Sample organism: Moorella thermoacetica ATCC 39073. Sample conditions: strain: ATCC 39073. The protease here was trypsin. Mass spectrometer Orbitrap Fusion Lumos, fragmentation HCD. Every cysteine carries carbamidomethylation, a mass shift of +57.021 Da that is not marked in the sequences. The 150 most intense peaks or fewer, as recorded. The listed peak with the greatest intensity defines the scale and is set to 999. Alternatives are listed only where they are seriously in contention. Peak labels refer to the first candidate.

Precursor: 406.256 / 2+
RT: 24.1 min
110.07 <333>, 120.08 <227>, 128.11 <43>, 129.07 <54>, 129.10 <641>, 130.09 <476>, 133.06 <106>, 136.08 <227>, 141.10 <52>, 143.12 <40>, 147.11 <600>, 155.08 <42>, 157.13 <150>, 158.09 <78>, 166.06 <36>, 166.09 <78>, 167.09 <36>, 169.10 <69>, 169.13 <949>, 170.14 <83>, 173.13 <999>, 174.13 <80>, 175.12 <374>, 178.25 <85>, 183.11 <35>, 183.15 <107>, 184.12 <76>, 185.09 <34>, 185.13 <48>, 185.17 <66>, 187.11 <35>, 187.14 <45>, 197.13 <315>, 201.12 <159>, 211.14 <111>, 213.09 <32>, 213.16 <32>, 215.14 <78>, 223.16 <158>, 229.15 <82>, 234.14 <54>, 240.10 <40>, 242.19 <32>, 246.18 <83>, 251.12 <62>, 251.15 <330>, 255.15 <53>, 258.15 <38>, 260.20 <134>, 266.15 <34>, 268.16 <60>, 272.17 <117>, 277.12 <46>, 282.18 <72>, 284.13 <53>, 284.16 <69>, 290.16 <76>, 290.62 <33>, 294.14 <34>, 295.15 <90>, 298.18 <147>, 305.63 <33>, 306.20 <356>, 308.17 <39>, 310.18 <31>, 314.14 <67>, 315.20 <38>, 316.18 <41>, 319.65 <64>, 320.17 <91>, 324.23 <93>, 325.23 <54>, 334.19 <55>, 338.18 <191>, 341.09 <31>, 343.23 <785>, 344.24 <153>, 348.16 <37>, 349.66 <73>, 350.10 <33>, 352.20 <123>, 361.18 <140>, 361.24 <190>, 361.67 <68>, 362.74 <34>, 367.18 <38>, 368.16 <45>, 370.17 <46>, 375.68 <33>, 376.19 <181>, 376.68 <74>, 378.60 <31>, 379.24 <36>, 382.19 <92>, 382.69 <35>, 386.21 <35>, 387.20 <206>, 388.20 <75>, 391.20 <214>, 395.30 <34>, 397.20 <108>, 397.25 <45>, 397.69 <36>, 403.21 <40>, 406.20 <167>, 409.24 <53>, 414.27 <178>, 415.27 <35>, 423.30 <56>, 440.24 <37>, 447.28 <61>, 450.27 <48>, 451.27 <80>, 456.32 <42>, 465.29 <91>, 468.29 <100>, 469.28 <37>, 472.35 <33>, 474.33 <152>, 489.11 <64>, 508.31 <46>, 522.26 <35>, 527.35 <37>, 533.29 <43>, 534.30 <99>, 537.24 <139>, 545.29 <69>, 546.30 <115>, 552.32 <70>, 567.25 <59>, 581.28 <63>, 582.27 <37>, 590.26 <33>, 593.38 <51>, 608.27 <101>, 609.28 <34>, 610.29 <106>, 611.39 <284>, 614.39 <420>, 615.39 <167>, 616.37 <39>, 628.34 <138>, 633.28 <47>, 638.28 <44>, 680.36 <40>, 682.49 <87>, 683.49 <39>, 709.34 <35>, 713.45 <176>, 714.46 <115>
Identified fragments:
173.13: a2+
343.23: y3-H2O+
129.10: y1-H2O+
147.11: y1+
130.09: y1-NH3+
306.20: y5++
110.07: imm H
611.39: y5+
338.18: b3+
361.24: y3+
201.12: b2+
344.24: y3-H2O+ 13C
474.33: y4+
260.20: y2+
352.20: internal-HLT
534.30: b5-H2O+
320.17: b3-H2O+
465.29: internal-IHLT
229.15: y4-NH3++
451.27: b4+
174.13: a2+ 13C
552.32: b5+
334.19: internal-HLT-H2O
593.38: y5-H2O+
397.25: parent-H2O++
456.32: y4-H2O+
183.11: b2-H2O+
362.74: y6++
242.19: y2-H2O+
Putative peptide: SIHLTLK (95%)
Modified residues: none
Chemical formula: C37H66N10O10
Calculated monoisotopic mass: 810.4963 Da
Bond coverage: 6 of 6
Observed mass: 810.497 Da
Specificity: one end was not made by the enzyme
Residues whose order the peaks leave open: none